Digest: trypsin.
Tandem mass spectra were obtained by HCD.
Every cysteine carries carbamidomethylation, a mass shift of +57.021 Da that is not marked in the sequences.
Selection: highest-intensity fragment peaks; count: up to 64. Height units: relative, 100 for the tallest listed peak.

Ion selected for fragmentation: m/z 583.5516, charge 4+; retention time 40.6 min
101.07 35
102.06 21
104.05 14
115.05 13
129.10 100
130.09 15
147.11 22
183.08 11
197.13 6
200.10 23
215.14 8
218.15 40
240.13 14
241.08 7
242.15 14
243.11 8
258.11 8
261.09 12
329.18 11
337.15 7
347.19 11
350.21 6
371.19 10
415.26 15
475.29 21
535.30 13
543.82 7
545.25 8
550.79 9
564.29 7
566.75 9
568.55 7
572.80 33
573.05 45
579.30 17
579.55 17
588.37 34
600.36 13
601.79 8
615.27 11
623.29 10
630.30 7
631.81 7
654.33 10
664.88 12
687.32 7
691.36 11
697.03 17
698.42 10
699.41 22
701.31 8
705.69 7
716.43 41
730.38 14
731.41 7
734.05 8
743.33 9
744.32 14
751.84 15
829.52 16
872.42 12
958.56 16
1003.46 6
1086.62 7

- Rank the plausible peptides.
  (carb)-AQKDEEKMEIQEIQLKEAK - 99%

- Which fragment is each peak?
  129.10 is y1-18, 716.43 is y6, 218.15 is y2, 101.07 is imm. Q, 588.37 is y5, 699.41 is y6-17, 147.11 is y1, 102.06 is imm. E, 475.29 is y4, 579.55 is parent-17^4+ M+1, 697.03 is y17^3+, 579.30 is parent-17^4+, 958.56 is y8, 829.52 is y7, 751.84 is b12^2+, 415.26 is y7^2+, 130.09 is y1-17, 104.05 is imm. M, 242.15 is internal IQ, 744.32 is b6, 600.36 is y10^2+, 115.05 is b1, 535.30 is y9-17^2+, 261.09 is internal ME, 664.88 is y11^2+, 872.42 is b7, 347.19 is y3, 329.18 is y3-18, 615.27 is b5, 623.29 is b10^2+, 654.33 is y16^3+, 698.42 is y6-18, 371.19 is internal EIQ, 566.75 is b9^2+, 743.33 is b12-17^2+, 243.11 is b2, 258.11 is internal QE, 1086.62 is y9, 687.32 is b11^2+, 543.82 is y9^2+, 350.21 is y6-17^2+, 1003.46 is b8

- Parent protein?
  Tropomyosin alpha-1 chain (TPM1, P09493), residues 134 to 152.

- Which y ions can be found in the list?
  y1, y2, y3, y4, y5, y6, y7, y8, y9, y10, y11, y16 and y17.

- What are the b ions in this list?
  b1, b2, b5, b6, b7, b8, b9, b10, b11 and b12.

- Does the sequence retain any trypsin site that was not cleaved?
  3 (after K3, K7 and K16).